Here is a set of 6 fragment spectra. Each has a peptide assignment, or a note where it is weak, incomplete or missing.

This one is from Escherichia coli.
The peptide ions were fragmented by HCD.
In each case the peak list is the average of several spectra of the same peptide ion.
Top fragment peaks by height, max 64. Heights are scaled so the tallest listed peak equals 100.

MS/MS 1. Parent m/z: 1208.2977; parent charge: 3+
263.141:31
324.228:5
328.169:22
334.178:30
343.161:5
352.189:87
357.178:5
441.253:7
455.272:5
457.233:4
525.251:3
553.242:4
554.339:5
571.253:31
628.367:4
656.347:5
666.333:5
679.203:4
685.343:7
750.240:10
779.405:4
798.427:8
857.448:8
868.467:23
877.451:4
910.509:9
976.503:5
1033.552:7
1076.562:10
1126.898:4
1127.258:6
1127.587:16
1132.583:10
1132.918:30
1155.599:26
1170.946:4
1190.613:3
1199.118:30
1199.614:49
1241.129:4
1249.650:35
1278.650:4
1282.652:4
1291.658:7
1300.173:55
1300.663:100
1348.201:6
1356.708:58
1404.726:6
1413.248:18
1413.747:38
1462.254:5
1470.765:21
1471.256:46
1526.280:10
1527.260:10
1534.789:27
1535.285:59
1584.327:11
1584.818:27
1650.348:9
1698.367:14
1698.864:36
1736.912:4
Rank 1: ILPMVQ(+0.98)DILTTSGTSLTDINALAYGRGPGSFTGVR - 0.99
Modified residues: deamidation on Q6; Calculated monoisotopic mass: 3621.8712 Da; Share of listed intensity explained: 68%
Assignments: y26++ iso1 = 1300.663; y30++ = 1535.285; y27++ = 1356.708; y26++ = 1300.173; y24++ iso1 = 1199.614; y29++ iso1 = 1471.256; y28++ iso1 = 1413.747; y33++ = 1698.864; y25++ = 1249.650; y33+++ = 1132.918; y24++ = 1199.118; y31++ = 1584.818; y23++ = 1155.599; y17++ = 868.467; int(PMV) = 328.169; y29++ = 1470.765; y28++ = 1413.248; y30-H2O++ = 1526.280; y21++ = 1076.562; y32++ = 1650.348; int(LPMV) = 441.253; y26-NH3++ = 1291.658; y10 = 1033.552; y27-NH3++ = 1348.201; y28-NH3++ = 1404.726; y19++ = 976.503; y29-NH3++ = 1462.254; b3 = 324.228; b5 = 554.339; int(DIN) = 343.161; b4 = 455.272; y9 = 877.451; int(VQ(+0.98)DI) = 457.233; y25-NH3++ = 1241.129; y24-NH3++ = 1190.613

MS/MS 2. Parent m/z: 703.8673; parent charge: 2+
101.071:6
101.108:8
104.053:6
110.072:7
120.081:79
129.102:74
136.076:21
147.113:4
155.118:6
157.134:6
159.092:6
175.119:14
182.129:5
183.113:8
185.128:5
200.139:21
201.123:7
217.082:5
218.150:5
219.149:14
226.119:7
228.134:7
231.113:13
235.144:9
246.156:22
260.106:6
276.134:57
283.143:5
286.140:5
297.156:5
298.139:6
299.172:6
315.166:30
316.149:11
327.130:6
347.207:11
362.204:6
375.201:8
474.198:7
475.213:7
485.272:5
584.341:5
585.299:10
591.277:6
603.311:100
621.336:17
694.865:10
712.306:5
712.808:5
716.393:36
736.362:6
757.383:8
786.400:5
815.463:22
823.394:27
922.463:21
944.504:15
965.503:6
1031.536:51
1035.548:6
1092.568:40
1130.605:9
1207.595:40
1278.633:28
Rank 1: KAN(+0.98)GLVSDVFEAR - 0.99
Modified residues: deamidation on N3; Calculated monoisotopic mass: 1405.7201 Da; Share of listed intensity explained: 41%
Assignments: Imm-F = 120.081; y11 = 1207.595; y10 = 1092.568; b3 = 315.166; y12 = 1278.633; y7 = 823.394; y2 = 246.156; b2 = 200.139; y8 = 922.463; y5 = 621.336; y1 = 175.119; prec-H2O++ = 694.865; y3 = 375.201; a1 = 101.108; b2-NH3 = 183.113; y9 = 1035.548; b3-NH3 = 298.139; y6 = 736.362; b3-H2O = 297.156; int(N(+0.98)GL) = 286.140; b5 = 485.272; b2-H2O = 182.129; b8 = 786.400; b6 = 584.341

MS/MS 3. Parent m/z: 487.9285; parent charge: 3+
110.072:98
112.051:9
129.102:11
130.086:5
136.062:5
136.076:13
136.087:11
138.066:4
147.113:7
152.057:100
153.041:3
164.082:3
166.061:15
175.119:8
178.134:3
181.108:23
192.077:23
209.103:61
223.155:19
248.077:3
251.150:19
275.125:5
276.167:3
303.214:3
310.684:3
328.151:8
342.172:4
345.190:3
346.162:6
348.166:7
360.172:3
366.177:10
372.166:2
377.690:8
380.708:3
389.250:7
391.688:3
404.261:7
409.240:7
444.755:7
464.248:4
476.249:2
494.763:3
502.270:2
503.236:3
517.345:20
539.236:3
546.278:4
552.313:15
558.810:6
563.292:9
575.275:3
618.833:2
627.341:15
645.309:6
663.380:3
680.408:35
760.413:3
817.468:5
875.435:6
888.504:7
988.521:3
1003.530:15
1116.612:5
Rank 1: unidentified

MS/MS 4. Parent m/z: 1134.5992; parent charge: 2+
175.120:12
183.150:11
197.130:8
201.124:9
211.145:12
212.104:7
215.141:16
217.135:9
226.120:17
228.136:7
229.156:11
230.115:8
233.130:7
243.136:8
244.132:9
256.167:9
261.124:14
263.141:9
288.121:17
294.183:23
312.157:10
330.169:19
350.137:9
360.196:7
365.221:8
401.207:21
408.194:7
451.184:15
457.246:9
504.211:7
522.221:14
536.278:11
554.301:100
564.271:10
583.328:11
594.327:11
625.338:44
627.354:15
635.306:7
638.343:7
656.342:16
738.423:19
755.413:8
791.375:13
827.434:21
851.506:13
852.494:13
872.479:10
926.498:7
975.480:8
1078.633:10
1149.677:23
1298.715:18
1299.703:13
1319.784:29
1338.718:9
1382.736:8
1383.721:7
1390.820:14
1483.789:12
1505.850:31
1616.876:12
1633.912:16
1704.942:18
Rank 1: ITDAYAQN(+0.98)AGIANLLLAPYFK - 0.99
Modified residues: deamidation on N8; Calculated monoisotopic mass: 2267.1838 Da; Share of listed intensity explained: 59%
Assignments: y4 = 554.301; y5 = 625.338; y14 = 1505.850; y12 = 1319.784; y2 = 294.183; y10 = 1149.677; b4 = 401.207; b3 = 330.169; y6 = 738.423; y16 = 1704.942; int(TDA) = 288.121; b2 = 215.141; y15 = 1633.912; int(TDAY) = 451.184; int(PY) = 261.124; y13 = 1390.820; y7 = 851.506; y15-NH3 = 1616.876; a5 = 536.278; y9 = 1078.633; b3-H2O = 312.157; b5 = 564.271; int(DAY) = 350.137; y3 = 457.246; b2-H2O = 197.130; int(NL) = 228.136; int(PYF) = 408.194; int(PY-CO) = 233.130; b6 = 635.306

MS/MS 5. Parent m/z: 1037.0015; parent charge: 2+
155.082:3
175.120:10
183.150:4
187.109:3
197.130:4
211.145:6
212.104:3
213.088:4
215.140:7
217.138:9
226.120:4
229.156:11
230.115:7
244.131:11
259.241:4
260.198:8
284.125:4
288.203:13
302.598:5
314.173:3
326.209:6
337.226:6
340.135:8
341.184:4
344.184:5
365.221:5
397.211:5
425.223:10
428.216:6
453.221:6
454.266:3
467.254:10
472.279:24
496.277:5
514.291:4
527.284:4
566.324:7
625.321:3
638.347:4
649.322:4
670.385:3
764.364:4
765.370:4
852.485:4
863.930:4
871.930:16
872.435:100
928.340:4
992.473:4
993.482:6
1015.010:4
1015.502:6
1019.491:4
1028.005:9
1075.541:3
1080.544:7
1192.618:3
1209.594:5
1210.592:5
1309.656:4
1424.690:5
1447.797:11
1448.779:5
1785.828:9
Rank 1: ITDYRDVESLN(+0.98)MFAELR - 0.99
Modified residues: deamidation on N11; Calculated monoisotopic mass: 2071.9885 Da; Share of listed intensity explained: 39%
Assignments: y14++ = 872.435; y2 = 288.203; y1 = 175.120; b15 = 1785.828; prec-H2O++ = 1028.005; b2 = 215.140; y12 = 1424.690; y10 = 1210.592; y11 = 1309.656; b8 = 992.473; b2-H2O = 197.130; b6 = 764.364; b5 = 649.322; y14-NH3++ = 863.930; int(AEL) = 314.173; b10 = 1192.618

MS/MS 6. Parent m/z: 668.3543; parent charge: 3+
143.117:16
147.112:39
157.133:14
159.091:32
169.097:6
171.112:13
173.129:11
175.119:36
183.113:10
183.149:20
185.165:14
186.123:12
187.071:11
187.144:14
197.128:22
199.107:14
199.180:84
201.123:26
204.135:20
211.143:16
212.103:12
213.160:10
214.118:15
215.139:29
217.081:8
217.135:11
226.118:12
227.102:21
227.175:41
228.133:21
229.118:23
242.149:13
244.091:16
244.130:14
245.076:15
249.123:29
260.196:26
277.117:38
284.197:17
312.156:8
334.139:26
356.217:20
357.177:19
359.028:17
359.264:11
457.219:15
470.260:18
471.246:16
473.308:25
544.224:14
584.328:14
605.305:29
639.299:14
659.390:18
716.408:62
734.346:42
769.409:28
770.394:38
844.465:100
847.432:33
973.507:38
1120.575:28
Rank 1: IIN(+0.98)ELEGIFEGAGWNVIK - 0.99
Modified residues: deamidation on N3; Calculated monoisotopic mass: 2002.0411 Da; Share of listed intensity explained: 43%
Assignments: y8 = 844.465; a2 = 199.180; y6 = 716.408; b2 = 227.175; y1 = 147.112; y9 = 973.507; b7 = 770.394; Imm-W = 159.091; y10 = 1120.575; int(FEG) = 334.139; y2 = 260.196; y4 = 473.308; y5 = 659.390; b4 = 471.246; int(GWNV) = 457.219; b5 = 584.328; y3 = 359.264